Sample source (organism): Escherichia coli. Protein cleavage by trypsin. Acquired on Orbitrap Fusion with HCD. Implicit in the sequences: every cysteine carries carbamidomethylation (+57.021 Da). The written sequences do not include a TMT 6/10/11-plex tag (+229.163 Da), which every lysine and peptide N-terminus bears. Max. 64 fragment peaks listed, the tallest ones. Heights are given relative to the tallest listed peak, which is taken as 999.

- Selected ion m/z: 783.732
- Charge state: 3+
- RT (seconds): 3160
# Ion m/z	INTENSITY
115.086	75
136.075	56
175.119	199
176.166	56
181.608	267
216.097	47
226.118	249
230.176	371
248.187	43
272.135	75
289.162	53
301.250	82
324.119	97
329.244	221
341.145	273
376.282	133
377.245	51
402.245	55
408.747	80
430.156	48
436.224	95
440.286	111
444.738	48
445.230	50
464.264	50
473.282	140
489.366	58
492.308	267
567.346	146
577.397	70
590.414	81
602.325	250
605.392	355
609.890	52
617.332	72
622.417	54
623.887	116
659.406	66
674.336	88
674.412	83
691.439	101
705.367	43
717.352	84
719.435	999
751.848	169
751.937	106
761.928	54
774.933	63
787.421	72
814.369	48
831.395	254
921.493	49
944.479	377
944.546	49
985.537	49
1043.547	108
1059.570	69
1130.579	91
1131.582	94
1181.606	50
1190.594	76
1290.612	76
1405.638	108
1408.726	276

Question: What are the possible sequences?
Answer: VYLNPQDCSVINDEALNR
How sure: high, 99%

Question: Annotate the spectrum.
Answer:
mz,ion
136.075,immonium Y
175.119,y1
226.118,internal-PQ
272.135,y2-17
289.162,y2
341.145,internal-PQD
402.245,y3
430.156,internal-NDEA
473.282,y4
602.325,y5
717.352,y6
719.435,b4
814.369,y7-17
831.395,y7
944.479,y8
944.546,b6
1043.547,y9
1059.570,b7
1130.579,y10
1131.582,y10+i
1290.612,y11
1405.638,y12

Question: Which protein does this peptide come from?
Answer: Putative glucose-6-phosphate 1-epimerase (yeaD, P39173), residues 210 to 227.

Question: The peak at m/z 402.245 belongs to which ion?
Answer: Peak m/z 402.245 -> y3: the last 3 residues (LNR), charge 1+.

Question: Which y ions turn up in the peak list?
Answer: y1, y2, y3, y4, y5, y6, y7, y8, y9, y10, y11 and y12.